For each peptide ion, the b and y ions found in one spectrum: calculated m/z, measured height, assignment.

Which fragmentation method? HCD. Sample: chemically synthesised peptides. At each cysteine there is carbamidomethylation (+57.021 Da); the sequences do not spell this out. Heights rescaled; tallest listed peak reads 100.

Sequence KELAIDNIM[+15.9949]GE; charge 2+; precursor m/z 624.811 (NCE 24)
148.060 ; intensité 15 = y1+ | 205.082 ; intensité 97 = y2+ | 258.145 ; intensité 7 = b2+ | 352.117 ; intensité 100 = y3+ | 371.229 ; intensité 23 = b3+ |
392.714 ; intensité 4 = b7++ | 442.266 ; intensité 27 = b4+ | 449.256 ; intensité 17 = b8++ | 465.201 ; intensité 17 = y4+ | 522.773 ; intensité 30 = b9++ |
551.284 ; intensité 11 = b10++ | 555.350 ; intensité 92 = b5+ | 579.244 ; intensité 10 = y5+ | 670.377 ; intensité 15 = b6+ | 694.271 ; intensité 33 = y6+ |
784.420 ; intensité 24 = b7+ | 807.355 ; intensité 12 = y7+ | 878.392 ; intensité 8 = y8+ | 897.504 ; intensité 58 = b8+ | 991.477 ; intensité 4 = y9+ |
1044.539 ; intensité 47 = b9+ | 1101.561 ; intensité 5 = b10+

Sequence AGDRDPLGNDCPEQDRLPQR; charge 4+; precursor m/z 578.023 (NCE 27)
175.119 ; intensité 2 = y1+ | 258.114 ; intensité 5 = b5++ | 306.640 ; intensité 8 = b6++ | 335.211 ; intensité 2 = y5++ | 363.182 ; intensité 7 = b7++ |
380.204 ; intensité 7 = y9+++ | 391.693 ; intensité 4 = b8++ | 400.230 ; intensité 2 = y3+ | 433.547 ; intensité 3 = y10+++ | 448.715 ; intensité 2 = b9++ |
456.754 ; intensité 4 = y7++ | 471.889 ; intensité 2 = y11+++ | 506.228 ; intensité 13 = b10++ | 509.904 ; intensité 3 = y12+++ | 515.221 ; intensité 14 = b5+ |
521.275 ; intensité 3 = y8++ | 528.911 ; intensité 2 = y13+++ | 569.802 ; intensité 100 = y9++ | 586.243 ; intensité 2 = b11++ | 598.957 ; intensité 4 = y15+++ |
612.274 ; intensité 13 = b6+ | 649.817 ; intensité 39 = y10++ | 669.415 ; intensité 2 = y5+ | 689.333 ; intensité 1 = y17+++ | 707.331 ; intensité 36 = y11++ |
712.324 ; intensité 4 = b19+++ | 725.358 ; intensité 19 = b7+ | 727.675 ; intensité 4 = y18+++ | 746.682 ; intensité 7 = y19+++ | 764.352 ; intensité 22 = y12++ |
782.379 ; intensité 14 = b8+ | 792.863 ; intensité 86 = y13++ | 849.405 ; intensité 3 = y14++ | 896.422 ; intensité 3 = b9+ | 1011.449 ; intensité 6 = b10+

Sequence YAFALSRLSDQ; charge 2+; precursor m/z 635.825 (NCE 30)
147.076 ; intensité 63 = y1+ | 235.108 ; intensité 92 = b2+ | 262.103 ; intensité 17 = y2+ | 349.135 ; intensité 7 = y3+ | 382.176 ; intensité 46 = b3+ |
409.722 ; intensité 4 = y7++ | 453.213 ; intensité 15 = b4+ | 462.219 ; intensité 5 = y4+ | 518.775 ; intensité 12 = y9++ | 566.297 ; intensité 4 = b5+ |
618.321 ; intensité 17 = y5+ | 705.353 ; intensité 90 = y6+ | 809.430 ; intensité 11 = b7+ | 818.437 ; intensité 100 = y7+ | 889.474 ; intensité 94 = y8+ |
922.515 ; intensité 6 = b8+ | 1009.547 ; intensité 14 = b9+ | 1036.542 ; intensité 86 = y9+ | 1107.579 ; intensité 21 = y10+ | 1124.573 ; intensité 15 = b10+

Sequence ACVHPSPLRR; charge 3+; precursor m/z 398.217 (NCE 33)
175.119 ; intensité 24 = y1+ | 232.075 ; intensité 25 = b2+ | 271.182 ; intensité 12 = y4++ | 314.698 ; intensité 7 = y5++ | 331.143 ; intensité 2 = b3+ |
363.224 ; intensité 100 = y6++ | 431.754 ; intensité 38 = y7++ | 468.202 ; intensité 2 = b4+ | 481.288 ; intensité 20 = y8++ | 541.357 ; intensité 9 = y4+ |
561.303 ; intensité 17 = y9++ | 628.389 ; intensité 7 = y5+ | 725.442 ; intensité 29 = y6+

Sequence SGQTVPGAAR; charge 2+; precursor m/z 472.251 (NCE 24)
145.061 ; intensité 3 = b2+ | 236.137 ; intensité 4 = y5++ | 273.119 ; intensité 9 = b3+ | 374.167 ; intensité 7 = b4+ | 374.215 ; intensité 2 = y4+ |
400.225 ; intensité 3 = y8++ | 471.267 ; intensité 100 = y5+ | 473.235 ; intensité 8 = b5+ | 570.336 ; intensité 10 = y6+ | 671.383 ; intensité 21 = y7+